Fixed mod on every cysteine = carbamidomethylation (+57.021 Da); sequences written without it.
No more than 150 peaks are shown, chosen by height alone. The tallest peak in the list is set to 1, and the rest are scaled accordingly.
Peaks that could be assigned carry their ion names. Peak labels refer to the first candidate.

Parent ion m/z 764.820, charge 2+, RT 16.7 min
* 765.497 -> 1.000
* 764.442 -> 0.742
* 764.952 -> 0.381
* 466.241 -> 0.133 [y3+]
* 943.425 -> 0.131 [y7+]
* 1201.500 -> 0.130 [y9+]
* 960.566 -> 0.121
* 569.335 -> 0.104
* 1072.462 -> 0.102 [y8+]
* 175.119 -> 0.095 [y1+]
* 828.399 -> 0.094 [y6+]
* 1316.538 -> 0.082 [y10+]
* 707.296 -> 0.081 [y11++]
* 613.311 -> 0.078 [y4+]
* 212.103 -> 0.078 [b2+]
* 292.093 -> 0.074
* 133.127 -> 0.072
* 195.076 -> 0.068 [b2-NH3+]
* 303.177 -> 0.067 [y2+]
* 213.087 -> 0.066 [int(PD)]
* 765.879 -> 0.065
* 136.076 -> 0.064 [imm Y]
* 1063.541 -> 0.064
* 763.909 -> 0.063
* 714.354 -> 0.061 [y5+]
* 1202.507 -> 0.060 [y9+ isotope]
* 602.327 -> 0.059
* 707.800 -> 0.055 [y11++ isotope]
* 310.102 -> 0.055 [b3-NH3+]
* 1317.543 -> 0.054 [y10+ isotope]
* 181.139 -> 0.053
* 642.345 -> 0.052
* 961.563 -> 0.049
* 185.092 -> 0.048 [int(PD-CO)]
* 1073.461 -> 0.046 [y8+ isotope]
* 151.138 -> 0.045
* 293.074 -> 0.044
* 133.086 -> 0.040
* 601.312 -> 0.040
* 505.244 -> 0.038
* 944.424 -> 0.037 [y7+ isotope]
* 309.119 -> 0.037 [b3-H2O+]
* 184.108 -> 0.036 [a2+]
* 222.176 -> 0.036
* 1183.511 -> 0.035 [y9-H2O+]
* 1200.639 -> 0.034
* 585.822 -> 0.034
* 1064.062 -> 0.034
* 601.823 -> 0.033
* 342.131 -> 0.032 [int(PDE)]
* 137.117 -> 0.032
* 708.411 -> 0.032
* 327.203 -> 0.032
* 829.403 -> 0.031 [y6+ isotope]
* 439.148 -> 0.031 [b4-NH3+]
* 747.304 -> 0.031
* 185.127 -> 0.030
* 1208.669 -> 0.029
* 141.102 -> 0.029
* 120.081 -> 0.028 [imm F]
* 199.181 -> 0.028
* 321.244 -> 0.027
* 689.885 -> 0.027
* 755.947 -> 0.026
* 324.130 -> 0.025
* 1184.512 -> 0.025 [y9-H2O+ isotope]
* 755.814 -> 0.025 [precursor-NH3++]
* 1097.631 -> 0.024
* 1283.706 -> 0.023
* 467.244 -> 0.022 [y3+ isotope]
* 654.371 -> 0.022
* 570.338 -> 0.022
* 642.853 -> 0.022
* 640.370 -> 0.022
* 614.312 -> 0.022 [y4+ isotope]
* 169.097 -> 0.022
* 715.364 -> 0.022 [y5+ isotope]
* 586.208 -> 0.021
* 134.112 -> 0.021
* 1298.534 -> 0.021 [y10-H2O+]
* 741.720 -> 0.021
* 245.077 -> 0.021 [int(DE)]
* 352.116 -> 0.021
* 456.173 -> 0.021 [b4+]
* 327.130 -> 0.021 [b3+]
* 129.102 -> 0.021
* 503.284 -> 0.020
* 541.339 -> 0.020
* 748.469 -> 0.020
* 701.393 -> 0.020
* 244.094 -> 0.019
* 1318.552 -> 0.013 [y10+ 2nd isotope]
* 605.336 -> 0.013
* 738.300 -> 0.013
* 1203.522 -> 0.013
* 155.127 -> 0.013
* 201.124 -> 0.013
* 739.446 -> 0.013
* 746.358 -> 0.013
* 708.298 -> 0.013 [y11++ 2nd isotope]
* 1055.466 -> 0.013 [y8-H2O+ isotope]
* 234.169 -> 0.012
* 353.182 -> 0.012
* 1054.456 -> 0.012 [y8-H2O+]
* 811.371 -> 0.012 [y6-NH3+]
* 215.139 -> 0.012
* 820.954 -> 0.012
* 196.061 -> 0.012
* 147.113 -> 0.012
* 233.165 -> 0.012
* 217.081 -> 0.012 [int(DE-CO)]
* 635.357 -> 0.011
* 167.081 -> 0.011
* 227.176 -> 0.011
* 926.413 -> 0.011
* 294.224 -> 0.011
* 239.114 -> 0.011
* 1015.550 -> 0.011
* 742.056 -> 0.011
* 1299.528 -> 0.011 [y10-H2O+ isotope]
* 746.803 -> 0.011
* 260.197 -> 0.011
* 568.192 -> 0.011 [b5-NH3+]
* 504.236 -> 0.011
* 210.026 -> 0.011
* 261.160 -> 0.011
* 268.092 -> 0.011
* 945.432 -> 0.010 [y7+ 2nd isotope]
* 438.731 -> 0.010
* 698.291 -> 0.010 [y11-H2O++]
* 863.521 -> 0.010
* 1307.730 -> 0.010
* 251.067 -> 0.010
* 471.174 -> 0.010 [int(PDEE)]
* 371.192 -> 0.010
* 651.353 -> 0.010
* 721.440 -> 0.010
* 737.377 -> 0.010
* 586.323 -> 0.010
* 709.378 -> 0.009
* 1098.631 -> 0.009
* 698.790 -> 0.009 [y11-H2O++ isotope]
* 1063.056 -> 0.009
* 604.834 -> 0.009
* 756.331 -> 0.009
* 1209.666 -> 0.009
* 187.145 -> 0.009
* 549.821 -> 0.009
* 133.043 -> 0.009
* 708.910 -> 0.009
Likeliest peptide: NPDEEDNTFYQR picked at isotope +1 (90%)
Molecular formula: C64H90N18O26; Explained intensity: 33%; Protein's organism: Homo sapiens; Stretches of unproven order: none

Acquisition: The sample was taken from Homo sapiens. SILAC (light, medium, heavy) labelled cells pulsed with AHA and chased; newly synthesised proteins enriched, some samples eluted at 125 mM and 500 mM steps; LC-MS/MS on Q Exactive. Experimental condition: material: cells; time: 2 h chase. Proteins were digested with trypsin. The spectra were recorded with HCD fragmentation.